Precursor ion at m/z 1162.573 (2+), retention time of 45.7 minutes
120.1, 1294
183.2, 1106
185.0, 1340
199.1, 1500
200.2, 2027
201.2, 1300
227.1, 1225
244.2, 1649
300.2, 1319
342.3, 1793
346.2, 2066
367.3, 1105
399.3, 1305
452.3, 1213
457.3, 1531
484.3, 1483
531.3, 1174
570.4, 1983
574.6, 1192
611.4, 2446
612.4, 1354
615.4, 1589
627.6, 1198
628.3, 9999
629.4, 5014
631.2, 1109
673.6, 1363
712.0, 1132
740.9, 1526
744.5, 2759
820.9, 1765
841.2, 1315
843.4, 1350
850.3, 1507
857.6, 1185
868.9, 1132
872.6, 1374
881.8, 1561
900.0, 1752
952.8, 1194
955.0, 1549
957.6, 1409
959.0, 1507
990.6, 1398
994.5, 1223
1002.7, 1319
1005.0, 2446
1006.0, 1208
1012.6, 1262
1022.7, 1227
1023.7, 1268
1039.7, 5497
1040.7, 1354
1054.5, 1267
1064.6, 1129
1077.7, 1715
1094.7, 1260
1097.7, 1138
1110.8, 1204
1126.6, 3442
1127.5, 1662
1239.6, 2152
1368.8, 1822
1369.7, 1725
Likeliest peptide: SEELGLDLVEISPNAEPPVC(+57.02)R (99%)
PTMs: carbamidomethylation on C20; Theoretical neutral mass: 2323.1366 Da; Matched intensity: 35%; Backbone bonds with an ion: 9 of 20; Source protein: Translation initiation factor IF-3 (infC, P57226); Location: 46-66; Order not shown by the fragments: S1-E3, L4-D7, P13-E16, P18-R21
Fragment matches:
m/z 628.3: y5
m/z 1039.7: y9
m/z 1126.6: y10
m/z 744.5: b7
m/z 611.4: b6-H2O or y5-NH3
m/z 1239.6: y11
m/z 346.2: b3
m/z 1368.8: y12
m/z 1369.7: y12 iso1
m/z 1127.5: y10 iso1
m/z 199.1: b2-H2O
m/z 1040.7: y9 iso1
m/z 857.6: b8
m/z 531.3: y4

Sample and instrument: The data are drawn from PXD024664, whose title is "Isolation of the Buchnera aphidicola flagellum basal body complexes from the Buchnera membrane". Organism: Buchnera aphidicola str. APS (Acyrthosiphon pisum). Sample details: strain: APS (symbiont of Acyrthosiphon pisum); material: Buchnera cells isolated from pea aphids; host: Acyrthosiphon pisum line LSR1, 4th instar. Protease used: trypsin. Acquisition instrument: Orbitrap Fusion. Expect fragment mass errors of up to 0.5 m/z.